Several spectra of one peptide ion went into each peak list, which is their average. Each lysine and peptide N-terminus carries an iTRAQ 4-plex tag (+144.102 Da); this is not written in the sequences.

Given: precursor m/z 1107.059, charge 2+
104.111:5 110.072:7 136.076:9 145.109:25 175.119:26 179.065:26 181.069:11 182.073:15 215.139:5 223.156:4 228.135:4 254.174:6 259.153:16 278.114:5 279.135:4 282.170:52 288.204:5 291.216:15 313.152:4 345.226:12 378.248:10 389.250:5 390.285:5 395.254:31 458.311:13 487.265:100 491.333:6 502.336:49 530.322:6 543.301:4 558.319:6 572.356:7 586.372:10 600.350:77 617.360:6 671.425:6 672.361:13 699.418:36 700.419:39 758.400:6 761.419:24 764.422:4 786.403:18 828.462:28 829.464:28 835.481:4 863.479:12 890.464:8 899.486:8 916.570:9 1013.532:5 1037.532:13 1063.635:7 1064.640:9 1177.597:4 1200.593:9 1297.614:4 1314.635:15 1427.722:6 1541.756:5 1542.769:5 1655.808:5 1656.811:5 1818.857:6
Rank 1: HIYNNLNYFEGSDITLR - 0.99
Modifications: only the fixed ones; Molecular formula: C97[13C]3H149N26[15N]O30; Calculated mass: 2212.1035 Da; Explained intensity: 43%; Bonds covered: 15 of 16; Stretches of unproven order: G11-S12
Fragment annotation: [(110.072, "imm H"), (136.076, "imm Y"), (145.109, "tag ion"), (175.119, "y1"), (215.139, "internal-IT"), (228.135, "internal-NL"), (254.174, "a1"), (278.114, "internal-YN"), (282.170, "b1"), (288.204, "y2"), (389.250, "y3"), (395.254, "b2"), (502.336, "y4"), (530.322, "a3"), (558.319, "b3"), (617.360, "y5"), (672.361, "b4"), (758.400, "a5"), (761.419, "y7"), (786.403, "b5"), (890.464, "y8"), (899.486, "b6"), (1013.532, "b7"), (1037.532, "y9"), (1200.593, "y10"), (1297.614, "y11-NH3"), (1314.635, "y11"), (1427.722, "y12"), (1541.756, "y13"), (1542.769, "y13+i"), (1655.808, "y14"), (1656.811, "y14+i"), (1818.857, "y15")]

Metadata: The specimen is from Plasmodium falciparum. Fragmentation by HCD.